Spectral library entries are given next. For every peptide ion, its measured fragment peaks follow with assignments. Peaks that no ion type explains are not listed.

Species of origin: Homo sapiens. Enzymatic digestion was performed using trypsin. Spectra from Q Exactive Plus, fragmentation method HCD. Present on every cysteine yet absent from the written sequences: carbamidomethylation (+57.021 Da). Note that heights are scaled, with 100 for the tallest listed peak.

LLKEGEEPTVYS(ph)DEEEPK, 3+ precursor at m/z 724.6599
102.056 | 10 imm(E)
129.102 | 61 y1-H2O
130.086 | 8 y1-NH3
136.076 | 69 imm(Y)
147.112 | 13 y1
171.113 | 8 int(PT-CO)
181.097 | 18 int(PT-H2O)
183.113 | 9 int(TV-H2O)
199.108 | 13 int(PT)
199.180 | 48 a2
201.123 | 7 int(TV)
226.155 | 13 y2-H2O
227.103 | 3 int(EP)
227.176 | 16 b2
241.081 | 5 int(EE-H2O)
242.186 | 3 int(LK)
244.166 | 70 y2
259.093 | 5 int(EE)
280.165 | 6 int(PTV-H2O)
298.176 | 3 int(PTV)
316.114 | 6 int(EGE)
355.198 | 23 y3-H2O
355.270 | 3 b3
373.208 | 7 y3
444.208 | 3 int(KEGE)
445.156 | 3 int(EGEE)
448.740 | 3 b8++
484.311 | 6 b4
489.706 | 23 y8-H3PO4++
490.261 | 5 b9-H2O++
499.264 | 3 b9++
502.251 | 11 y4
538.692 | 7 y8++
613.280 | 6 y5-H2O
631.297 | 10 y5
638.290 | 13 y11-H3PO4++
670.377 | 7 b6
687.279 | 6 y11++
746.316 | 8 y6
771.348 | 15 b13++
799.418 | 31 b7
815.340 | 33 y7-H3PO4
913.318 | 17 y7
978.403 | 100 y8-H3PO4
979.497 | 10 b9-H2O
997.522 | 14 b9
1076.379 | 8 y8
1077.472 | 18 y9-H3PO4
1096.583 | 10 b10
1175.448 | 2 y9
1178.510 | 7 y10-H3PO4
1275.567 | 5 y11-H3PO4
Confidence: firm

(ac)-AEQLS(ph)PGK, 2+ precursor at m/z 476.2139
101.072 | 10 imm(Q)
102.056 | 83 imm(E)
114.055 | 77 b1
129.102 | 46 y1-H2O
130.087 | 12 y1-NH3
147.113 | 25 y1
186.124 | 8 y2-H2O
204.135 | 34 y2
242.149 | 2 y5-H3PO4++
243.098 | 41 b2
283.177 | 10 y3-H2O
301.187 | 100 y3
346.163 | 4 y6-H2O++
370.209 | 58 y4-H3PO4
371.156 | 4 b3
450.177 | 3 y4-H2O
468.185 | 33 y4
483.294 | 96 y5-H3PO4
581.270 | 8 y5
611.351 | 14 y6-H3PO4
691.314 | 5 y6-H2O
692.301 | 11 y6-NH3
740.395 | 16 y7-H3PO4
Confidence: firm

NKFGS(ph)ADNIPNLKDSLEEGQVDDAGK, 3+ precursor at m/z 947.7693
101.071 | 5 imm(Q)
102.055 | 10 imm(E)
120.081 | 9 imm(F)
129.102 | 100 y1-H2O
130.086 | 7 y1-NH3
147.113 | 14 y1
184.108 | 18 int(PN-CO)
186.123 | 7 y2-H2O
201.123 | 5 int(SL)
204.134 | 23 y2
212.103 | 23 int(PN)
225.136 | 9 b2-H2O
226.119 | 42 b2-NH3
228.134 | 4 int(NI)
242.185 | 5 int(LK)
243.146 | 33 b2
259.092 | 5 int(EE)
275.171 | 37 y3
325.187 | 14 int(NIP)
372.204 | 11 b3-H2O
373.188 | 6 b3-NH3
390.207 | 33 b3
447.236 | 4 b4
453.283 | 7 int(PNLK)
505.225 | 20 y5
516.255 | 5 b5-H3PO4
568.308 | 7 int(PNLKD)
587.291 | 6 b6-H3PO4
604.293 | 13 y6
702.323 | 9 b7-H3PO4
715.334 | 5 y7-NH3
732.356 | 4 y7
745.846 | 7 y14++
789.374 | 26 y8
792.391 | 4 b15-H3PO4++
802.388 | 4 y15++
816.360 | 8 b8-H3PO4
859.412 | 4 y16++
898.943 | 8 y17-H2O++
899.426 | 9 y17-NH3++
907.940 | 52 y17++
915.113 | 30 p-H3PO4+++
918.417 | 20 y9
929.447 | 29 b9-H3PO4
942.086 | 6 p-NH3+++
964.488 | 5 y18++
977.967 | 5 b18-H3PO4++
1021.498 | 9 y19++
1026.494 | 6 b10-H3PO4
1027.419 | 14 b9
1029.444 | 4 y10-H2O
1047.456 | 19 y10
1140.541 | 6 b11-H3PO4
1149.049 | 8 y22-H3PO4++
1160.540 | 9 y11
1169.047 | 4 b21++
1177.565 | 20 b22-H3PO4++
1247.571 | 18 y12
1251.101 | 20 y24-H3PO4++
1253.626 | 4 b12-H3PO4
1362.607 | 25 y13
1490.705 | 8 y14
1814.879 | 13 y17
Confidence: firm

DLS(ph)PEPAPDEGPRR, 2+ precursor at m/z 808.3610
102.056 | 5 imm(E)
112.087 | 3 imm(R-NH3)
141.102 | 2 int(PA-CO)
169.097 | 3 int(PA)
175.119 | 12 y1
199.107 | 2 int(PE-CO)
213.087 | 1 int(PD)
227.102 | 4 int(PE)
298.139 | 4 b3-H3PO4
324.157 | 2 int(PEP)
381.174 | 5 int(PAPD)
395.192 | 1 b4-H3PO4
413.712 | 3 y7++
440.223 | 1 y8-H2O++
485.294 | 7 y4
488.751 | 2 y9-H2O++
489.247 | 3 y9-NH3++
497.757 | 37 y9++
524.236 | 3 b5-H3PO4
562.273 | 1 y10++
601.798 | 2 y11-H2O++
602.296 | 3 y11-NH3++
607.272 | 2 int(PEPAPD)
610.805 | 44 y11++
614.337 | 14 y5
645.315 | 12 y12-H3PO4++
692.321 | 3 b7-H3PO4
701.857 | 35 y13-H3PO4++
759.371 | 100 p-H3PO4++
826.415 | 2 y7
904.400 | 2 b9-H3PO4
977.487 | 4 y9-NH3
994.513 | 5 y9
Confidence: firm

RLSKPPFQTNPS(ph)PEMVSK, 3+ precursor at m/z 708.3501
102.055 | 19 imm(E)
104.053 | 10 imm(M)
120.081 | 9 imm(F)
129.102 | 56 y1-H2O
130.086 | 16 y1-NH3
147.113 | 29 y1
199.108 | 7 int(PE-CO)
216.134 | 22 y2-H2O
227.103 | 10 int(PE)
234.145 | 51 y2
291.689 | 10 b5++
333.212 | 17 y3
357.223 | 5 b3
358.143 | 7 int(PEM)
413.749 | 10 b7++
464.253 | 13 y4
469.263 | 14 b8-NH3++
470.239 | 5 int(PPFQ)
477.703 | 9 y8++
477.780 | 8 b8++
485.319 | 28 b4
519.297 | 16 b9-H2O++
528.303 | 16 b9++
576.321 | 10 b10-H2O++
576.811 | 18 b10-NH3++
585.327 | 36 b10++
668.364 | 31 b12-H3PO4++
672.339 | 5 y6-H2O
675.691 | 100 p-H3PO4+++
690.349 | 34 y6
759.370 | 6 y7-H3PO4
770.876 | 5 y14-H3PO4++
781.409 | 26 b14-H3PO4++
830.396 | 12 b14++
846.935 | 16 b15-H3PO4++
856.424 | 40 y8-H3PO4
895.922 | 6 b15++
1071.508 | 5 y10-H3PO4
1152.611 | 5 b10-NH3
Confidence: firm

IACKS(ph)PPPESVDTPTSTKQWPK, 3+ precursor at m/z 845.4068
101.072 | 6 imm(Q)
102.056 | 6 imm(E)
129.102 | 99 y1-H2O
130.086 | 6 y1-NH3
133.043 | 54 imm(C(cam))
147.113 | 23 y1
157.133 | 37 a2
159.092 | 5 imm(W)
171.077 | 7 int(TS-H2O)
171.113 | 16 int(TP-CO)
185.128 | 36 b2
187.108 | 6 int(SV)
189.086 | 7 int(TS)
199.107 | 17 int(TP)
217.082 | 19 int(ES)
226.154 | 23 y2-H2O
227.103 | 7 int(PE)
232.075 | 11 int(AC)
244.165 | 96 y2
289.133 | 81 int(CK)
302.134 | 6 int(SVD)
324.154 | 5 int(PPE)
345.159 | 70 b3
360.171 | 12 int(ACK)
368.693 | 16 b7-H3PO4++
417.222 | 6 b8-H3PO4++
421.207 | 10 int(PPPE)
430.246 | 25 y3
437.746 | 7 y7++
473.253 | 21 b4
488.268 | 5 y8++
515.280 | 5 int(PTSTK)
536.794 | 87 y9++
542.276 | 52 b5-H3PO4
558.302 | 11 y4
565.240 | 18 b10-H2O++
578.315 | 5 y10-H2O++
587.317 | 52 y10++
607.306 | 5 int(PPPESV)
632.308 | 12 b12-H3PO4++
639.329 | 5 b6-H3PO4
643.339 | 6 int(PTSTKQ)
644.831 | 5 y11++
681.291 | 5 b12++
736.382 | 6 b7-H3PO4
839.734 | 10 p-NH3+++
850.924 | 13 y15++
874.474 | 19 y7
890.440 | 6 y16-H2O++
899.457 | 39 y16++
938.962 | 14 y17-H2O++
939.467 | 25 y17-NH3++
939.981 | 11 b18-H3PO4++
947.978 | 68 y17++
948.483 | 94 y17++ isotope
962.467 | 14 b9-H3PO4
975.516 | 16 y8
982.484 | 13 y18-H3PO4++
982.993 | 26 y18-H3PO4++ isotope
1031.491 | 5 y18++
1049.500 | 6 b10-H3PO4
1060.441 | 6 b9
1072.578 | 100 y9
1173.615 | 20 y10
1288.659 | 30 y11
1700.824 | 12 y15
Confidence: firm